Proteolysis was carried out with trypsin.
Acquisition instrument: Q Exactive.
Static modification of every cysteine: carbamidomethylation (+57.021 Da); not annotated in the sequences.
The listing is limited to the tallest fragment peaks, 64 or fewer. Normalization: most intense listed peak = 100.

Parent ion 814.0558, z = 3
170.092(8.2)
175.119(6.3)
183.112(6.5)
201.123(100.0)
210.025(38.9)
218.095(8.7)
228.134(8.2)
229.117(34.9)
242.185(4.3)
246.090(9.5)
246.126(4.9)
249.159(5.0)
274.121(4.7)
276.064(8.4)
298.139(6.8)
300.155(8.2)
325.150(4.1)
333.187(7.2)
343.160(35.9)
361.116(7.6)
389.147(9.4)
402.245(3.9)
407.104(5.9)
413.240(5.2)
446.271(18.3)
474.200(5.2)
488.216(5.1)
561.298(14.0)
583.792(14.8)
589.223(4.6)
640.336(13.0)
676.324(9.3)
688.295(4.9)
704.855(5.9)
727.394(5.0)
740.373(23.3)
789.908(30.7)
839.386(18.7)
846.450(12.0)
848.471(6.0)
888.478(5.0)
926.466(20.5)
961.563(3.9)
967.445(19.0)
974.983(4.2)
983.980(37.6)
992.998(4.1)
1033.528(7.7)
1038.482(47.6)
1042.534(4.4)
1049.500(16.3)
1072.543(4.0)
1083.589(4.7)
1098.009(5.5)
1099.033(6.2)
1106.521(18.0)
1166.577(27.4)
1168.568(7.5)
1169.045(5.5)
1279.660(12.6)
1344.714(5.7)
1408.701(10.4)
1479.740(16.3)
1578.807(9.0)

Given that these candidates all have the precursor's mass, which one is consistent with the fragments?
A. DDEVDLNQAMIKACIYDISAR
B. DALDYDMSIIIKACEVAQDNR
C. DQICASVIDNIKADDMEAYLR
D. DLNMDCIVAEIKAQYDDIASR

The answer is DLNMDCIVAEIKAQYDDIASR, option D. b and y ion matches: 5 for A, 2 for B, 2 for C and 27 for D.

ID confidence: almost certain
Fragment assignments:
201.123  a2
1038.482  y9
983.980  y17^2
343.160  b3
229.117  b2
789.908  y14^2
1166.577  y10
740.373  y13^2
926.466  y16^2
967.445  y8
839.386  y7
446.271  y4
1106.521  y19^2
1479.740  y13
1049.500  y18^2
583.792  y10^2
561.298  y5
640.336  y11^2
1279.660  y11
846.450  y15^2
1408.701  y12
246.090  int NM
389.147  int DCI
676.324  y6
1578.807  y14
218.095  int NM-CO
276.064  int DC
300.155  int VAE
228.134  int LN
361.116  int NMD
333.187  y3
175.119  y1
704.855  y12^2
407.104  int MDC
1098.009  y19-NH3^2
413.240  int IVAE
474.200  b4
488.216  int DCIV
246.126  int CI-CO
274.121  int CI
589.223  b5
242.185  int IK
325.150  b3-H2O